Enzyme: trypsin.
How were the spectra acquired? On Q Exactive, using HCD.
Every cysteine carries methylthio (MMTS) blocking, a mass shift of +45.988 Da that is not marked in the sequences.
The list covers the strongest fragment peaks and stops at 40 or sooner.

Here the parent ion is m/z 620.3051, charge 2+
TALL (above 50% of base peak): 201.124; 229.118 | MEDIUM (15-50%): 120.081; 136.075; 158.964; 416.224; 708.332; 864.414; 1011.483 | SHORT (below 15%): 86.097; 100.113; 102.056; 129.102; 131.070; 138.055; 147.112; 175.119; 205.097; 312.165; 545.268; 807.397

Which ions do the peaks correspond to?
[(175.12, "y1 +R"), (416.22, "y4 +SGP"), (545.27, "y5 +E"), (708.33, "y6 +Y"), (807.40, "y7 +V"), (864.41, "y8 +G"), (1011.48, "y9 +F"), (229.12, "b2 +VE"), (312.17, "y3-17"), (201.12, "a2"), (205.10, "int FG"), (102.06, "imm. E"), (120.08, "imm. F"), (136.08, "imm. Y")]

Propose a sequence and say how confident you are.
VEFGVYESGPR (99%)